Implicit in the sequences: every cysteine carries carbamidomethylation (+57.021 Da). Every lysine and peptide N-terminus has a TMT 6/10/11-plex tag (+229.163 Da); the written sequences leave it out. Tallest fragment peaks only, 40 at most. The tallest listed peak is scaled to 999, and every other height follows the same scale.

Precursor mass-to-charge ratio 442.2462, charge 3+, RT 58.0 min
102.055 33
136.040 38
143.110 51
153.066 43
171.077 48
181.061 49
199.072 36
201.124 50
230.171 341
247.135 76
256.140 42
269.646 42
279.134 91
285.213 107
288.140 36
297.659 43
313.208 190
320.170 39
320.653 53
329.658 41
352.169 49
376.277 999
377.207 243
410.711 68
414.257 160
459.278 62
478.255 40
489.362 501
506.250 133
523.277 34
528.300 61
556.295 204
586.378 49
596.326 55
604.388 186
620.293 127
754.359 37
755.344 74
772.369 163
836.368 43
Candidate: M[Oxidation]ENTDLK
Probability: 0.99
Modified residues: oxidation on M1 | Mass error: +4.4 ppm | Protein match: Citrate synthase (Dhaf_0903, B8FY79) | Location: 1-7 | Order not shown by the fragments: none
Assignments:
102.06 E immonium
230.17 whole tag
376.28 y1
377.21 b1
478.26 a2
489.36 y2
506.25 b2
556.30 b3-CH4SO
586.38 y3-H2O
604.39 y3
620.29 b3
772.37 b5-CH4SO
836.37 b5

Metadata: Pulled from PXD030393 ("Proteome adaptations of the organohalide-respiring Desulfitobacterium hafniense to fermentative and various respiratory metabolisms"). Biological source: Desulfitobacterium hafniense DCB-2. Recorded for this sample: strain: DCB-2; material: cells; extract: OFF-Gel peptide fraction; fraction: 01. The proteins were cleaved with trypsin. Run on Orbitrap Fusion Lumos, fragmented with HCD.